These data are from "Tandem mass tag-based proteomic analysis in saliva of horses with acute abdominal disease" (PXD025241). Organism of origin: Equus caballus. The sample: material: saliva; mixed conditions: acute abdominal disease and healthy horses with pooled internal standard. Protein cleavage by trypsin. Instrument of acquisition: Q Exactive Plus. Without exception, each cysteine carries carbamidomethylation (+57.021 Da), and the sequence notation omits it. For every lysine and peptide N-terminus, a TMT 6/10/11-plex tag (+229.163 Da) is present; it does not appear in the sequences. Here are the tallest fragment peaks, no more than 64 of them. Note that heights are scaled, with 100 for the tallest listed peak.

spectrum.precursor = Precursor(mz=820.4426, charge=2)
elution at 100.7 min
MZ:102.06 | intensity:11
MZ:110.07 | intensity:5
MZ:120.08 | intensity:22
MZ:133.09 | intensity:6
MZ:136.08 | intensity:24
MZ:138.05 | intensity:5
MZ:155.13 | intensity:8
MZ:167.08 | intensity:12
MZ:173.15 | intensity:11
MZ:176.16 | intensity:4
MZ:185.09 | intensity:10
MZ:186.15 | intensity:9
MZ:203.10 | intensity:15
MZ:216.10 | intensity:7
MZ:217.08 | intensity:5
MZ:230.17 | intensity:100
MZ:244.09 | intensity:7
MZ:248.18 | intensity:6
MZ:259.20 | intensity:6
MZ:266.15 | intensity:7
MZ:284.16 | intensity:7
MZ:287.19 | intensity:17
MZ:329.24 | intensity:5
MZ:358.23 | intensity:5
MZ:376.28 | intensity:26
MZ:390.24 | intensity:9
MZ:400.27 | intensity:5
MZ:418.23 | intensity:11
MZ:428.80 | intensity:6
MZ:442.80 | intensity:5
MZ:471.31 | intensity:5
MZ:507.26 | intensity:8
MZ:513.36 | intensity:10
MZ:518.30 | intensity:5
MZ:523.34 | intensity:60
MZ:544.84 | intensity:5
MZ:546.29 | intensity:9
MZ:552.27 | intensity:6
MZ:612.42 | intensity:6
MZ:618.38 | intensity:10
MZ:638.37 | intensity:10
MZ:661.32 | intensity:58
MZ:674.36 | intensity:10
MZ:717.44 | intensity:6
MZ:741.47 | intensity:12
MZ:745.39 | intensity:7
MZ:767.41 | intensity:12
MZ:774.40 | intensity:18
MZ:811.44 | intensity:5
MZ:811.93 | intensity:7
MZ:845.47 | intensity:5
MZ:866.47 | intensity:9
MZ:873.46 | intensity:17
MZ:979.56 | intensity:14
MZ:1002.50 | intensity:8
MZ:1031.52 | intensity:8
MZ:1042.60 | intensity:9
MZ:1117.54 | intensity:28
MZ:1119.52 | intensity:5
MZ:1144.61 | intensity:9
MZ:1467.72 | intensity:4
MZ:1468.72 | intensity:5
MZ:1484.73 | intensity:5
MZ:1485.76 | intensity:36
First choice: GMQDLVEDFK - 99%
Calculated monoisotopic mass: 1638.8693 Da
Error: +0.8 ppm
Share of listed intensity explained: 59%
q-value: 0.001
Labelled peaks:
- immonium E, 102.06
- immonium F, 120.08
- int QD-CO, 216.10
- intact tag, 230.17
- int QD, 244.09
- a1, 259.20
- b1, 287.19
- y1, 376.28
- a2, 390.24
- b2, 418.23
- a3, 518.30
- y2, 523.34
- b3, 546.29
- y3, 638.37
- b4, 661.32
- y4, 767.41
- b5, 774.40
- precursor-H2O++, 811.44
- precursor-NH3++, 811.93
- a6, 845.47
- y5, 866.47
- b6, 873.46
- y6, 979.56
- b7, 1002.50
- b8, 1117.54